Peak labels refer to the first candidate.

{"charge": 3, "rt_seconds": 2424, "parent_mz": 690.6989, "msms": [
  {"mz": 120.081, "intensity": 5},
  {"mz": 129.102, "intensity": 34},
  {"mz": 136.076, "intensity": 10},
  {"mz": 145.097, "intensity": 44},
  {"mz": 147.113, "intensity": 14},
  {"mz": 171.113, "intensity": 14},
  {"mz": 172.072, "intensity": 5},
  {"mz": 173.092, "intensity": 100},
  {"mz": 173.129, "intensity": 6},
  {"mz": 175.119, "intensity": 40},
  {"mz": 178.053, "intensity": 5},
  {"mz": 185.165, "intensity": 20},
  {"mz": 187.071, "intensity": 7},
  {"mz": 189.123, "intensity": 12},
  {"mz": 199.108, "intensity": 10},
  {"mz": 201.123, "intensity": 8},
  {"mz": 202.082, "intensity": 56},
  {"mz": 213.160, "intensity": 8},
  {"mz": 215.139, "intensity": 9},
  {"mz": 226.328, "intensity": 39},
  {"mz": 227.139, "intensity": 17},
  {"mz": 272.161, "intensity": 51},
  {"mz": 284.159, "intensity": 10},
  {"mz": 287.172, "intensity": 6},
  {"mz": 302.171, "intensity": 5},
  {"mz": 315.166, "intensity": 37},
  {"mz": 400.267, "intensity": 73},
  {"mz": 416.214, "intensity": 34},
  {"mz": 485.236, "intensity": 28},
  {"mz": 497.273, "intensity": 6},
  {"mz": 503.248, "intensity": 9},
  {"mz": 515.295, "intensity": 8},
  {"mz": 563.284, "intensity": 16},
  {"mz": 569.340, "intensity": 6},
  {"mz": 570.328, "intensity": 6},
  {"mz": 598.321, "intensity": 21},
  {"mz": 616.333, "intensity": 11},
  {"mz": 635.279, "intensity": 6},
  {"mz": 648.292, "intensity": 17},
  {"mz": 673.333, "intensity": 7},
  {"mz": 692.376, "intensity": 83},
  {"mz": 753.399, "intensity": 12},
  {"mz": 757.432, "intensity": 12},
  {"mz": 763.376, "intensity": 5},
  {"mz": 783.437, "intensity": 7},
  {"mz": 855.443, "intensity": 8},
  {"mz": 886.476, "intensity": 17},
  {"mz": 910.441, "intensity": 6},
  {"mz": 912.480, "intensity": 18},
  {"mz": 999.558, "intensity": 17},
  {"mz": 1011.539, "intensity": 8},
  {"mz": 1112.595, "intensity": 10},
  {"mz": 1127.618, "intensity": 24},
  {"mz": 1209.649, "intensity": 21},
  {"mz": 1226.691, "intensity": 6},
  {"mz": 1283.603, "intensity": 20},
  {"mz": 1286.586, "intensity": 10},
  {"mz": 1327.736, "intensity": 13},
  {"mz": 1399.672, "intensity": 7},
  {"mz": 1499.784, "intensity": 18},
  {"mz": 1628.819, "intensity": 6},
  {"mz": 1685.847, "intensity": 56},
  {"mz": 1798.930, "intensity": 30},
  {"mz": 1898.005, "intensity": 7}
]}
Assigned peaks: 175.119 is y1, 400.267 is y3, 515.295 is y4, 757.432 is y6, 886.476 is y7, 999.558 is y8, 1127.618 is y9, 1226.691 is y10, 1327.736 is y11, 1499.784 is y13, 1628.819 is y14, 1685.847 is y15, 1798.930 is y16, 1898.005 is y17, 173.092 is b2, 272.161 is b3, 1209.649 is y10-NH3, 145.097 is a2, 171.113 is int. AV, 173.129 is int. TV-CO, 185.165 is int. VL-CO, 187.071 is int. GE, 201.123 is int. TV, 213.160 is int. VL, 485.236 is int. QLEN
Possible identities:
1. TAVLGEGDTVQLENKDPKR - 99%
Mods: none | Monoisotopic mass: 2069.0753 Da | Error: -0.2 ppm | Intensity explained: 51% | Bonds covered: 14 of 18 | Protein's organism: Rattus norvegicus | Order taken from the database: T1-A2, G7-D8, N14-K15, P17-K18

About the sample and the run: The specimen is from Rattus norvegicus. Proteolysis: trypsin. Acquisition was done on Orbitrap Exploris 480.